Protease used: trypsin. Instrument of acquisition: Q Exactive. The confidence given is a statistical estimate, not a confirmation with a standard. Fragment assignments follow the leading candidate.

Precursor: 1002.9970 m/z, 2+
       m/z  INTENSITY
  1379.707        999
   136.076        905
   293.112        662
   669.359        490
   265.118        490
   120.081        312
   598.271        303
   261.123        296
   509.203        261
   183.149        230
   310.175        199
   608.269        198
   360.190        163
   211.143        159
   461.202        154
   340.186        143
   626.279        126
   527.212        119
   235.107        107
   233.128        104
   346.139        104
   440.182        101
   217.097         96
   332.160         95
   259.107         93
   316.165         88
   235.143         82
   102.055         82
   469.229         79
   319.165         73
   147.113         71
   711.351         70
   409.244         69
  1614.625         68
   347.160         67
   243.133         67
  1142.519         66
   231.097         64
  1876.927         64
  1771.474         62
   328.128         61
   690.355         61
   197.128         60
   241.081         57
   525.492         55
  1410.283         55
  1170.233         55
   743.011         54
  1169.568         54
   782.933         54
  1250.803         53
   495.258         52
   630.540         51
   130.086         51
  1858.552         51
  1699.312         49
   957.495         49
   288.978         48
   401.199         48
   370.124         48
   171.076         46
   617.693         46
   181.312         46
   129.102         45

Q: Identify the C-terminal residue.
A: Lysine (K)

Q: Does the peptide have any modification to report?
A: No, none.

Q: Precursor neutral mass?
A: Subtract 1.00728 from the m/z and multiply the result by 2: 2003.979 Da.

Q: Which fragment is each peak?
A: y1 147.113, y2 310.175, y3 409.244, y5 669.359, y9 1169.568, y11 1379.707, y11++ 690.355, b2 293.112, b3 440.182, b4 527.212, b5 626.279, y1-H2O 129.102, y1-NH3 130.086, b4-H2O 509.203, b5-H2O 608.269, a2 265.118, internal-PL-CO 183.149, internal-VP 197.128, internal-PL 211.143, internal-FS-H2O 217.097, internal-PY-CO 233.128, internal-FS 235.107, internal-LE 243.133, internal-PY 261.123, internal-PLE 340.186, internal-PYV 360.190, internal-PLEE 469.229, internal-PLEEE 598.271, internal-PLEEEI 711.351, E immonium 102.055, F immonium 120.081, Y immonium 136.076

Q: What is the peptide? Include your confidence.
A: YEFSVPLEEEIPYVYK
Conf.: 99%

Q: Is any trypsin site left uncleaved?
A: None.